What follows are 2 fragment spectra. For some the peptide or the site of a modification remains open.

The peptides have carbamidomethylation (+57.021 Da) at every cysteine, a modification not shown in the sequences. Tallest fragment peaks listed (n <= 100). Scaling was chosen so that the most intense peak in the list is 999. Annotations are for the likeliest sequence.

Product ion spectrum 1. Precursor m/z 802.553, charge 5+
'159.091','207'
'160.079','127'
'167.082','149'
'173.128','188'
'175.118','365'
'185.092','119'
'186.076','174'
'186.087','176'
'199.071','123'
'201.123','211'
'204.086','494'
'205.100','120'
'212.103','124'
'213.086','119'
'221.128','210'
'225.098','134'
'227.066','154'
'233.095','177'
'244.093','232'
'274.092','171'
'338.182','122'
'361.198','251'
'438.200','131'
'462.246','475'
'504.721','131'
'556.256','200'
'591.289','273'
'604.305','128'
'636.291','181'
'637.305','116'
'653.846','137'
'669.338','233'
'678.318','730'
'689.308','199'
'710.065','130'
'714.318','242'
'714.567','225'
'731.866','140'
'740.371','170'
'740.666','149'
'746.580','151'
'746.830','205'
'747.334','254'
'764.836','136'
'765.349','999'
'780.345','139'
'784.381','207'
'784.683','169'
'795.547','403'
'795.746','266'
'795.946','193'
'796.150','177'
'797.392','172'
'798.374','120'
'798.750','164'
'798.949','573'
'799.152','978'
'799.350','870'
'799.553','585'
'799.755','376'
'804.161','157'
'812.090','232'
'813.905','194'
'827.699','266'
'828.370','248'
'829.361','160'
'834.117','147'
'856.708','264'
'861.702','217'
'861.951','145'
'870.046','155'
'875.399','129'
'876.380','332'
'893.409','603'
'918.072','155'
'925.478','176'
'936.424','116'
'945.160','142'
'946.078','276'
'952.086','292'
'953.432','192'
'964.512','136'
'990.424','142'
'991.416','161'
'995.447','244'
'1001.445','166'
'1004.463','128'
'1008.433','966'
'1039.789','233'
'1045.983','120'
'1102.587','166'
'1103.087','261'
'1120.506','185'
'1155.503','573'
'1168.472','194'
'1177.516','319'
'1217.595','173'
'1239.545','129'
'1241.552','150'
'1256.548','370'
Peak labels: 175.118 y1 +R, 361.198 y2 +W, 462.246 y3 +T, 591.289 y4 +E, 678.318 y5 +S, 765.349 y6 +S, 893.409 y7 +Q, 1008.433 y8 +D, 504.721 y8^2, 1155.503 y9 +F, 1256.548 y10 +T, 764.836 y13^2 +SGQ, 233.095 b2 +MT, 556.256 b5 +VSH, 669.338 b6 +L, 636.291 b16^3, 1004.463 b17^2 +T, 827.699 b21^3, 856.708 b22^3 +S, 952.086 b25^3 +GQT, 747.334 y6-H2O, 875.399 y7-H2O, 876.380 y7-NH3, 438.200 y7-H2O^2, 990.424 y8-H2O, 991.416 y8-NH3, 1239.545 y10-NH3, 995.447 b17-H2O^2, 1045.983 b18-H2O^2, 205.100 a2, 798.949 prec-H2O^5, 799.152 prec-NH3^5, 173.128 int(TV-CO), 186.087 int(GQ), 201.123 int(TV), 225.098 int(SH), 244.093 int(DQ), 338.182 int(SHL), 159.091 imm(W), 799.350 prec-NH3^5 13C, 799.553 prec-NH3^5 13C2, 799.755 prec-NH3^5 13C3
Candidates, best first: {"MTVSHLWFDN[Deamidated]HIHTADTTEDQSGQTFDQSSETWR": "50%", "MTVSHLWFDNHIHTADTTEDQ[Deamidated]SGQTFDQSSETWR": "25%", "MTVSHLWFDNHIHTADTTEDQSGQ[Deamidated]TFDQSSETWR": "5%"}
The fragments leave the site open.
Neutral mass: 4007.729 Da

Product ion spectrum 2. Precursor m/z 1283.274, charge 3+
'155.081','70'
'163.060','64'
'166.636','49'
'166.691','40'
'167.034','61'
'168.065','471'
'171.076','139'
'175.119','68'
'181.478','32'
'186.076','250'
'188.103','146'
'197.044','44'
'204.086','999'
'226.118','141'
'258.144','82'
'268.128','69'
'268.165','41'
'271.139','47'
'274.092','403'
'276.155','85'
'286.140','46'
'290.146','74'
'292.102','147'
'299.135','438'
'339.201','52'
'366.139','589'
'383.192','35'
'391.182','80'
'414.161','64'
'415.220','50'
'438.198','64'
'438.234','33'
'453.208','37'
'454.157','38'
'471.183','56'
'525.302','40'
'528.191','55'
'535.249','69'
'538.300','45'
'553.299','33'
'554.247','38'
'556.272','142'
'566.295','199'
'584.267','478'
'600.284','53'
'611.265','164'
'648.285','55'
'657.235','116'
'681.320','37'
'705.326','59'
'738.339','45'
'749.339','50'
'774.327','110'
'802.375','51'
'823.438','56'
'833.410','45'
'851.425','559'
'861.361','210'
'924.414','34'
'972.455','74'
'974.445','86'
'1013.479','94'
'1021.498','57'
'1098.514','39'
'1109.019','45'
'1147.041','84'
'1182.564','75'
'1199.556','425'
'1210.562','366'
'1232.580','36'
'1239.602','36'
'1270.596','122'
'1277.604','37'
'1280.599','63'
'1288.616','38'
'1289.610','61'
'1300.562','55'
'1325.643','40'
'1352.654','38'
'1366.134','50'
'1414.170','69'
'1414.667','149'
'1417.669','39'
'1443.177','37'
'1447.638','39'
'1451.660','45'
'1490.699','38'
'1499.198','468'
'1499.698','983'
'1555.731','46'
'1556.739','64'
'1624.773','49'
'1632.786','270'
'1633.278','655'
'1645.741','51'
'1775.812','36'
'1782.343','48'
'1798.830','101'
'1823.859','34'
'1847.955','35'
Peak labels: 276.155 y2 +EK, 391.182 y3 +D, 554.247 y4 +Y, 611.265 y5 +G, 774.327 y6 +Y, 861.361 y7 +S, 974.445 y8 +L, 1199.556 y10 +PQ, 600.284 y10^2, 1270.596 y11 +A, 1417.669 y12 +F, 1645.741 y15 +GGN, 1013.479 y19^2, 1098.514 y21^2 +P[Oxidation]G, 1147.041 y22^2 +P, 1280.599 y25^2 +PP[Oxidation]G, 1414.170 y28^2 +P[Oxidation]PG, 1499.198 y30^2 +P[Oxidation]G, 1632.786 y33^2 +PGL, 286.140 b3 +DGI, 584.267 b6 +P[Oxidation]GQ, 681.320 b7 +P, 738.339 b8 +G, 851.425 b9 +L, 1021.498 b11 +P[Oxidation]G, 1288.616 b14 +P[Oxidation]PG, 1555.731 b17 +PP[Oxidation]G, 1798.830 y17-NH3, 268.128 b3-H2O, 438.198 b5-H2O, 833.410 b9-H2O, 258.144 a3, 556.272 a6, 1277.604 prec-NH3^3, 268.165 int(PGL), 299.135 int(P[Oxidation]GQ), 339.201 int(PQL), 438.234 int(PGLP[Oxidation]G), 453.208 int(P[Oxidation]GQPG), 535.249 int(P[Oxidation]GP[Oxidation]PGP), 566.295 int(P[Oxidation]GQPGL), 1414.667 y28^2 13C, 1499.698 y30^2 13C, 1556.739 b17 13C, 1633.278 y33^2 13C
Candidates, best first: {"DGIP[Oxidation]GQPGLP[Oxidation]GP[Oxidation]PGPP[Oxidation]GPP[Oxidation]GPP[Oxidation]GLGGNFAPQLSYGYDEK": "35%", "DGIP[Oxidation]GQPGLP[Oxidation]GPP[Oxidation]GPP[Oxidation]GPP[Oxidation]GP[Oxidation]PGLGGNFAPQLSYGYDEK": "35%"}
The fragments leave the site open.
Neutral mass: 3846.800 Da

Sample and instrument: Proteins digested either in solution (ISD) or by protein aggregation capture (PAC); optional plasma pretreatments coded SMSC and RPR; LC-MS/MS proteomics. The proteins were cleaved with trypsin. The fragmentation method was HCD.